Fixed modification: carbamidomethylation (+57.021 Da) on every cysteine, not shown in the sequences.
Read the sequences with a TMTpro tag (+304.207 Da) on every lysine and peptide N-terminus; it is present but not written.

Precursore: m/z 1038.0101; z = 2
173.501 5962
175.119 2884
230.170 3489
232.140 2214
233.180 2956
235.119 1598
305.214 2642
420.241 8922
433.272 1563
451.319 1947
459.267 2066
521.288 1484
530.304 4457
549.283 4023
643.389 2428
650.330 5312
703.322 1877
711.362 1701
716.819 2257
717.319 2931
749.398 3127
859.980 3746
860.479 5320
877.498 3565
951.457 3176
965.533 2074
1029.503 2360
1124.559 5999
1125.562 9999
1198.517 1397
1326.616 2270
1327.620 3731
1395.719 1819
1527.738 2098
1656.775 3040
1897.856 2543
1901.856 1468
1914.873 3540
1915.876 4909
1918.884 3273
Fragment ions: [(175.119, "y1 +R"), (232.140, "y2 +G"), (459.267, "y4 +NI"), (530.304, "y5 +A"), (643.389, "y6 +I"), (877.498, "y8 +PH"), (1124.559, "y10 +CS"), (1326.616, "y12 +SD"), (420.241, "b1 +D"), (549.283, "b2 +E"), (650.330, "b3 +T"), (749.398, "b4 +V"), (951.457, "b6 +SD"), (1198.517, "b8 +CS"), (716.819, "b10++ +PH"), (860.479, "y8-NH3"), (521.288, "a2"), (1029.503, "p-NH3++"), (235.119, "PH internal"), (305.214, "whole tag"), (717.319, "b10++ isotope")]
Call: DETVSDCSPHIANIGR
Conf.: 99%
Next best: none found
Elemental formula: C79[13C]7H140N24[15N]2O31S
Calculated monoisotopic mass: 2074.0074 Da
Error: -0.8 ppm
Bonds covered: 11 of 15
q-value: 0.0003
Source protein: F-actin-capping protein subunit beta (Capzb, Q5XI32)
Residues: 200-215
Species: Rattus norvegicus

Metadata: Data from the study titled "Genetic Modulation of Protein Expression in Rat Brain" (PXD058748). Species sampled: Rattus norvegicus. Recorded for this sample: material: whole brain. The digest was prepared with trypsin. Setup: Orbitrap Fusion, HCD.